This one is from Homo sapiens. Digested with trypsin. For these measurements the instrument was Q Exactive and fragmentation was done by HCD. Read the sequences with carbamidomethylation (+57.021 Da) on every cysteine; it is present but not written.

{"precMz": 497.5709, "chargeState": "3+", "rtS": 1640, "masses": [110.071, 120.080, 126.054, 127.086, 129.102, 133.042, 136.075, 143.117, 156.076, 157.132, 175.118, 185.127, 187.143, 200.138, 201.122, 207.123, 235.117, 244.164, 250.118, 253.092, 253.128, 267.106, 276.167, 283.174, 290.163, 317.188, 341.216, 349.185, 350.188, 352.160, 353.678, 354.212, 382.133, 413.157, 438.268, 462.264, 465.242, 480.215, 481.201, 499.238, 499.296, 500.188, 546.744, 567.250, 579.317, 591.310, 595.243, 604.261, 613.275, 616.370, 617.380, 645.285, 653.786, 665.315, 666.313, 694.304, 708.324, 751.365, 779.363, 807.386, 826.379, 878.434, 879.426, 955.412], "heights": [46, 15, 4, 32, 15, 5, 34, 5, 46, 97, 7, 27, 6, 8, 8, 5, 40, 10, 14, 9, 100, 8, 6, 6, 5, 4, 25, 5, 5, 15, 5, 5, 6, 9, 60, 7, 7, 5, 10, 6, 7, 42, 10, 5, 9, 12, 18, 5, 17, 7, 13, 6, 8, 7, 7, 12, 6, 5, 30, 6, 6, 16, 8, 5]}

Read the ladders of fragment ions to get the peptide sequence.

With m/z 497.5709 and charge 3+, the precursor has a neutral mass of 1489.691 Da.

y ions: C-terminus first, starting mass water plus a proton (19.018):
y1 156.076: +137.058 = H
y2 253.128: +97.052 = P
y3 413.157: +160.029 = C(+57.02)
y4 500.188: +87.031 = S
y5 613.275: +113.087 = L/I
y7 826.379: +213.104 = a gap (could be G + R, or N + V, in either order)
y8 955.412: +129.033 = E
MH+ - last y ion: 535.29 = an open gap

b series from the N-terminal end, starting value H+ (1.007):
b2 185.127: +184.120 = a gap (could be A + L/I, in either order)
b ion 665.315: +480.188 = an open gap
b ion 779.363: +114.048 = N
b ion 878.434: +99.071 = V

The complement of y 955.412 lies 351.17 from b 185.127: an open gap

These steps get as far as (184.120 Da)(351.17 Da)ENVLSCPH, leaving the gaps open. I and L are not distinguished.

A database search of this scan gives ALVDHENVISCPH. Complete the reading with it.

- AL: calculated 184.121, observed 184.120
- VDH: calculated 351.154, observed 351.17
The peptide's calculated mass is 1489.698 Da.

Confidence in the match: firm
Peaks accounted for: imm H 110.071 | imm C(cam) 133.042 | y1 156.076 | a2 157.132 | b2 185.127 | internal IS 201.122 | y2-18 235.117 | internal DH 253.092 | y2 253.128 | internal HE 267.106 | internal VDH 352.160 | internal DHE 382.133 | y3 413.157 | internal LVDH 465.242 | internal HENV 480.215 | internal VDHE 481.201 | y4 500.188 | y9^2 546.744 | y10-18^2 595.243 | y10^2 604.261 | y5 613.275 | y11-17^2 645.285 | y11^2 653.786 | b6 665.315 | a7 751.365 | b7 779.363 | y7 826.379 | b8 878.434 | y8 955.412